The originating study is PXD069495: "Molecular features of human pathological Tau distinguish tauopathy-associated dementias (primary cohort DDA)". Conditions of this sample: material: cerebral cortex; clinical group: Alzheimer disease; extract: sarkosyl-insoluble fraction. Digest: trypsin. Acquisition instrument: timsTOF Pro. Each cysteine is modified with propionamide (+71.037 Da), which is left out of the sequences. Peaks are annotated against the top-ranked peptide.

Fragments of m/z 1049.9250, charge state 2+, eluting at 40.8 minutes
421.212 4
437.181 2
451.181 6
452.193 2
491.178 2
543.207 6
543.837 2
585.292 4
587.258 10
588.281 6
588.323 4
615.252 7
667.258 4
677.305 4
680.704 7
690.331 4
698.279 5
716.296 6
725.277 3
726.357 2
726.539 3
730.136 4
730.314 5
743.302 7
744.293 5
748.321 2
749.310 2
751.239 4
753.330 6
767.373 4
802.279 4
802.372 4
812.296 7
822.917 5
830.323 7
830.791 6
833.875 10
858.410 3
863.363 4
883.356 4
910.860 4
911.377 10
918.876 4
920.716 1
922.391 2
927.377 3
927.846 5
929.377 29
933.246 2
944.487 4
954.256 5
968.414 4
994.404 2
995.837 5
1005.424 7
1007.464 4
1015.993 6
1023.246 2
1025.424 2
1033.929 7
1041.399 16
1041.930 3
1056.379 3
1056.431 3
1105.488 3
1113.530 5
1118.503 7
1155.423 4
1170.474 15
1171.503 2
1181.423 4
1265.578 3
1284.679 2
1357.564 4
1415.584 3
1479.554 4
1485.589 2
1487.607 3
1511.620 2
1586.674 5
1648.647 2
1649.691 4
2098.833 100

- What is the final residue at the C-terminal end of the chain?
  Lysine, i.e. K.

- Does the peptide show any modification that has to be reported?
  Yes, specifically oxidation on M12.

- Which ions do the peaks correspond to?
  y6 753.33 | y7 927.38 | y8 1056.43 | y9 1170.47 | y12 1485.59 | y13 1648.65 | b4 451.18 | b6 743.30 | b7 830.32 | b8 929.38 | y5-H2O 588.28 | b6-H2O 725.28 | b7-H2O 812.30 | b8-H2O 911.38 | b9-H2O 1025.42 | p-NH3++ 1041.40

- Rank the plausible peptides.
  TYADYESVNECM(ox)EGVCK, almost certain, 99%

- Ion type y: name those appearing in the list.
  y6, y7, y8, y9, y12 and y13.

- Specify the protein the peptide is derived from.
  Enhancer of rudimentary homolog (ERH, P84090), residues 18 to 34.